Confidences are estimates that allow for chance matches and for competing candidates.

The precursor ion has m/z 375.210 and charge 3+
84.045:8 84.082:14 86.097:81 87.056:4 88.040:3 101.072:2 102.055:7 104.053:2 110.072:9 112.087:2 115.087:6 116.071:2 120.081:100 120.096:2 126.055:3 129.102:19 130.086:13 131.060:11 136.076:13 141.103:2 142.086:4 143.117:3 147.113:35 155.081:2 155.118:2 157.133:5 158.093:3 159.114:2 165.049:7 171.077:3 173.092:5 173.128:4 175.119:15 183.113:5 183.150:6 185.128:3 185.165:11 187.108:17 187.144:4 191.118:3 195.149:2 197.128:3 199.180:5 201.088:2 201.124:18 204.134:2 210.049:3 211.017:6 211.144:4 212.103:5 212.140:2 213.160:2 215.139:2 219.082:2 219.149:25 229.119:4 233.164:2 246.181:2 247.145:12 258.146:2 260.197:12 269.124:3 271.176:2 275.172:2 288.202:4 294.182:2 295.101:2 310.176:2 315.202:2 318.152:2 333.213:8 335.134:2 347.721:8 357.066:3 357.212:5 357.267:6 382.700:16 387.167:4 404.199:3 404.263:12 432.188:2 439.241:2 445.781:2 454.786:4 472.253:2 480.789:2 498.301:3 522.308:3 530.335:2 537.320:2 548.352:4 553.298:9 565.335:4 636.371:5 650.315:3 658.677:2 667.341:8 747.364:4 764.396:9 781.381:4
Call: FVLPNGYK(+58.01)K [0.75]; something else [0.25]
Neutral mass: 1122.608 Da
Annotated peaks: y1 +K = 147.113, y2 +K(+58.01) = 333.213, y4 +GY = 553.298, y5 +N = 667.341, y6 +P = 764.396, y6++ = 382.700, y7++ +L = 439.241, b2 +FV = 247.145, y1-H2O = 129.102, y1-NH3 = 130.086, y2-H2O = 315.202, y5-NH3 = 650.315, y6-NH3 = 747.364, a2 = 219.149, internal LP-CO = 183.150, internal VL-CO = 185.165, internal LP = 211.144, internal PN = 212.103, internal VL = 213.160, internal PNG = 269.124, internal NGY = 335.134, internal PNGY = 432.188, imm K-NH3 = 84.082, imm L/I = 86.097, imm N = 87.056, imm F = 120.081, imm Y = 136.076

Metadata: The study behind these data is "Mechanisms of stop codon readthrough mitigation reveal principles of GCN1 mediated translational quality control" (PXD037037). Species in the dataset: Caenorhabditis elegans and Homo sapiens. Proteolysis: trypsin. Setup: Q Exactive HF, HCD.